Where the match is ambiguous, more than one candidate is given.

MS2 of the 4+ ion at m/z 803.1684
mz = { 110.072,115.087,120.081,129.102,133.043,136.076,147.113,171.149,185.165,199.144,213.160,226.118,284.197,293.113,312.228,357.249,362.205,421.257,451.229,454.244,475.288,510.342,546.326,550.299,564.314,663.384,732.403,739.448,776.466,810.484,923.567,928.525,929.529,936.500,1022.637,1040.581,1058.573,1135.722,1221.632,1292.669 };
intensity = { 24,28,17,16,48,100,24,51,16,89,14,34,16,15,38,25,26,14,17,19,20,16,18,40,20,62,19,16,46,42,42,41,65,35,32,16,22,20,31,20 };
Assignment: VLAHELLC(+57.02)PQGGPSC(+57.02)EYYLVLAQTHILK
Posterior probability: 99%
Chemical formula: C145H229N37O41S2 | Theoretical neutral mass: 3208.6413 Da | Explained intensity: 55% | Cleavages seen: 14 of 27 | Organism: Homo sapiens | Precursor neutral mass: 3208.644 Da | Stretches of unproven order: V1-L2, P9-Y18, Q23-T24, H25-L27
Assigned peaks: 110.072 = imm H; 129.102 = y1-H2O; 133.043 = imm C(cam); 136.076 = imm Y; 147.113 = y1; 185.165 = a2; 213.160 = b2; 226.118 = int PQ; 284.197 = b3; 293.113 = int EY; 421.257 = b4; 451.229 = int LAHE; 510.342 = y4; 550.299 = b5; 663.384 = b6; 739.448 = y6; 776.466 = b7; 810.484 = y7; 923.567 = y8; 936.500 = b8; 1022.637 = y9; 1135.722 = y10

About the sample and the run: The sample analysed here came from Homo sapiens. Conditions of this sample: material: ejaculated spermatozoa. Enzyme: trypsin. Fragmentation type: HCD.